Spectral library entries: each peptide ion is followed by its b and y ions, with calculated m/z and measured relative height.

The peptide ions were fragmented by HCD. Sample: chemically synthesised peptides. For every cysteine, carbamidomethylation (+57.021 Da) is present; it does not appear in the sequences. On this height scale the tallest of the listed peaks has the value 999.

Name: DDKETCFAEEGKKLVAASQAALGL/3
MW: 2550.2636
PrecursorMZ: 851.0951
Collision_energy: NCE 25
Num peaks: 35
132.1019 75 y1
189.1234 290 y2
302.2074 365 y3
359.1561 29 b3
373.2445 107 y4
444.2816 54 y5
448.6764 22 b7^2
484.1949 80 b8^2
488.1987 72 b4
548.7162 95 b9^2
572.3402 19 y6
589.2464 63 b5
613.2375 75 b10^2
659.3723 34 y7
663.9088 35 y14^2
728.4301 19 y15^2
749.2770 79 b6
769.8432 47 b13^2
826.3853 89 b14^2
875.9194 252 b15^2
896.3455 82 b7
911.4380 234 b16^2
946.9565 269 b17^2
967.3826 61 b8
982.0195 45 y19^2
990.4726 78 b18^2
1032.5433 82 y20^2
1054.5018 117 b19^2
1090.0204 274 b20^2
1096.4252 53 b9
1097.0646 79 y21^2
1125.5389 999 b21^2
1182.0811 188 b22^2
1210.5918 66 b23^2
1225.4678 33 b10

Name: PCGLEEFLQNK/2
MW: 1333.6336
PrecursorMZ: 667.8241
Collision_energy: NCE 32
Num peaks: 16
147.1128 999 y1
258.0907 451 b2
261.1557 706 y2
315.1122 309 b3
325.1870 280 y5^2
389.2143 334 y3
428.1962 187 b4
454.2296 752 y7^2
502.2984 166 y4
557.2388 237 b5
649.3668 385 y5
686.2814 281 b6
778.4094 307 y6
833.3498 210 b7
1077.5575 463 y9
1237.5881 504 y10

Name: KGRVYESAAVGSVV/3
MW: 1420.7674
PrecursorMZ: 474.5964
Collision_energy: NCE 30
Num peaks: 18
118.0863 697 y1
186.1237 9 b2
217.1547 196 y2
304.1867 23 y3
410.7192 13 b7^2
446.2378 175 b8^2
481.7563 999 b9^2
531.2905 547 b10^2
559.8013 382 b11^2
603.3173 491 b12^2
652.8515 48 b13^2
733.3992 42 b6
820.4312 15 b7
891.4683 56 b8
962.5054 206 b9
1061.5739 38 b10
1118.5953 21 b11
1205.6273 38 b12

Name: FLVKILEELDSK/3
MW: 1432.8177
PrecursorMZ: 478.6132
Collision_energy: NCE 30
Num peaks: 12
147.1128 229 y1
234.1448 999 y2
261.1598 582 b2
349.1718 246 y3
462.2558 247 y4
537.8057 543 y9^2
587.3399 780 y10^2
591.2985 326 y5
643.8820 260 y11^2
720.3410 459 y6
833.4251 541 y7
946.5092 808 y8

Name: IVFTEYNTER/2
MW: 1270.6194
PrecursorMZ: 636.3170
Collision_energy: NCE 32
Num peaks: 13
175.1190 76 y1
213.1598 325 b2
304.1616 21 y2
360.2282 23 b3
405.2092 22 y3
461.2758 4 b4
519.2521 69 y4
530.2407 6 y8^2
682.3155 288 y5
811.3581 277 y6
912.4058 436 y7
1059.4741 999 y8
1158.5426 107 y9

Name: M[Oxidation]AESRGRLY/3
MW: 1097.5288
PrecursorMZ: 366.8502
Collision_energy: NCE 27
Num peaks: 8
182.0812 184 y1
219.0798 35 b2
295.1652 16 y2
332.6981 35 y5^2
376.2141 739 y6^2
440.7354 722 y7^2
476.2540 999 y8^2
508.2878 103 y4

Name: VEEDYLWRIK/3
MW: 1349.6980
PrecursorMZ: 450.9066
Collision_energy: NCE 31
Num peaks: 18
147.1128 93 y1
229.1183 172 b2
260.1969 63 y2
301.6923 24 y4^2
358.1609 11 b3
358.2343 66 y5^2
416.2980 280 y3
439.7660 170 y6^2
473.1878 34 b4
497.2794 117 y7^2
561.8007 187 y8^2
602.3773 999 y4
626.3220 232 y9^2
636.2512 8 b5
715.4614 498 y5
878.5247 223 y6
993.5516 215 y7
1122.5942 17 y8

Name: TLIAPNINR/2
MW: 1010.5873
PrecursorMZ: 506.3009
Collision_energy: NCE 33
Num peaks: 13
175.1190 51 y1
215.1390 726 b2
289.1619 19 y2
307.1745 318 y5^2
328.2231 177 b3
342.6930 35 y6^2
399.2602 28 b4
402.2459 33 y3
516.2889 55 y4
613.3416 999 y5
684.3787 872 y6
797.4628 992 y7
910.5469 11 y8

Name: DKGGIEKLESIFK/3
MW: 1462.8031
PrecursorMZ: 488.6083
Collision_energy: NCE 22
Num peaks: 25
147.1128 179 y1
244.1292 234 b2
294.1812 100 y2
300.6530 11 b6^2
301.1506 23 b3
358.1721 14 b4
364.7005 26 b7^2
368.7156 140 y6^2
421.2425 161 b8^2
432.7631 132 y7^2
471.2562 61 b5
485.7638 67 b9^2
494.2973 83 y4
497.2844 30 y8^2
553.8264 14 y9^2
582.3372 46 y10^2
585.8219 41 b11^2
600.2988 78 b6
610.8479 999 y11^2
623.3399 118 y5
659.3561 56 b12^2
674.8954 10 y12^2
728.3937 59 b7
736.4240 117 y6
993.5615 5 y8

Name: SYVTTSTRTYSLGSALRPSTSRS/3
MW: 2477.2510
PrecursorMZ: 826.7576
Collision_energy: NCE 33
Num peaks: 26
106.0499 23 y1
251.1026 999 b2
317.6614 61 y6^2
349.1830 29 y3
350.1711 267 b3
395.7119 21 y7^2
451.2187 94 b4
452.2540 21 y8^2
487.7725 40 y9^2
499.2511 24 b9^2
531.2885 31 y10^2
537.2627 28 y5
559.7993 49 y11^2
616.3413 59 y12^2
634.3155 620 y6
659.8573 53 y13^2
709.3515 39 b13^2
741.3890 92 y14^2
791.9128 233 y15^2
896.4472 52 b8
922.9787 247 b17^2
997.4949 82 b9
1014.5270 38 y19^2
1065.0509 33 y20^2
1065.5449 33 b20^2
1118.5913 29 y11